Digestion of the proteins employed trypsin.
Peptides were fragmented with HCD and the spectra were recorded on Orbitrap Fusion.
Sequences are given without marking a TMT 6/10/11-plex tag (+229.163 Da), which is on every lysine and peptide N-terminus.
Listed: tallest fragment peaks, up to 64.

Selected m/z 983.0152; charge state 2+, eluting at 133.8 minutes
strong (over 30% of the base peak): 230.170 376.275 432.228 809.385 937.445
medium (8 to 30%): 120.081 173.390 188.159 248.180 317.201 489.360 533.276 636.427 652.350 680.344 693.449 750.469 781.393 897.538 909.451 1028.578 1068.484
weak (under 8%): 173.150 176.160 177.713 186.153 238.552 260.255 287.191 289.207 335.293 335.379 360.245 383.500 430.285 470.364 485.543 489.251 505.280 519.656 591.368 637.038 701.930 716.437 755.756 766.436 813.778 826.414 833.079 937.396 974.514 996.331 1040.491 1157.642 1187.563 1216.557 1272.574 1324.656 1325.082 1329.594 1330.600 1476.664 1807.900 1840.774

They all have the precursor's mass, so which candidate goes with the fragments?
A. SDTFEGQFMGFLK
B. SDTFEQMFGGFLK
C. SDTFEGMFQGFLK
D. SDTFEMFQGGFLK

It's B: SDTFEQMFGGFLK. Count the b and y ions that match: 12 for A, 17 for B, 12 for C and 13 for D.

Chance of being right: 99%
Ion assignments:
F immonium	120.081
cleaved tag	230.170
a1	289.207
b1	317.201
y1	376.275
b2	432.228
y2	489.360
a3	505.280
b3	533.276
y3	636.427
a4	652.350
b4	680.344
y4	693.449
y5	750.469
a5	781.393
b5	809.385
y6	897.538
a6	909.451
b6	937.445
y7	1028.578
a7	1040.491
b7	1068.484
b9	1272.574
b10	1329.594
b10 13C	1330.600
b11	1476.664